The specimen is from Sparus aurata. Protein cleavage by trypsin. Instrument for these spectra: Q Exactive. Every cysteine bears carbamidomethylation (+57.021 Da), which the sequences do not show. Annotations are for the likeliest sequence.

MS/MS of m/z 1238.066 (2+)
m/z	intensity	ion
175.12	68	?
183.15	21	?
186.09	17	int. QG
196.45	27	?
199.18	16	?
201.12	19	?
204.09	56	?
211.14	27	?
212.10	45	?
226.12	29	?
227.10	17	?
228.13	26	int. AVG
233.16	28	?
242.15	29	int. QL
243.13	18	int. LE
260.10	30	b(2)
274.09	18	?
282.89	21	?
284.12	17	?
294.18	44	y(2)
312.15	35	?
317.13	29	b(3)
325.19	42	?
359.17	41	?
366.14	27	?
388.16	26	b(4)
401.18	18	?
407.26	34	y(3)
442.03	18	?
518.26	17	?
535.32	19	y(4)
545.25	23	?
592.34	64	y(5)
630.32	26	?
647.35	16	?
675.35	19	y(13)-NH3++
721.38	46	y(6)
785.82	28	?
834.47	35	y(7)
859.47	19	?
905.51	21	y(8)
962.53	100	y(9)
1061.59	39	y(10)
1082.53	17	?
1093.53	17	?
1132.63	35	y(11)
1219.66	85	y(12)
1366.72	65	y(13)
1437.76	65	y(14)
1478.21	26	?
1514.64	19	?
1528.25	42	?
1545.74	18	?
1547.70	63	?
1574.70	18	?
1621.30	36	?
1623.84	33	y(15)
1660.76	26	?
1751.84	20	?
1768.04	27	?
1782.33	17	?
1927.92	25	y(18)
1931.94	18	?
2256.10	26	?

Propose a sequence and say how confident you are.
MQGACGSCWAFSAVGALEGQLFK, 0.99
Likely co-fragmented peptide: IPNFWVTTFVNHPQVSALLGEEDEEALHYLSR (3+), giving y(1) 175.12, b(2) 211.14, b(3) 325.19, y(7) 859.47, y(14) 1660.76, y(20) 2256.10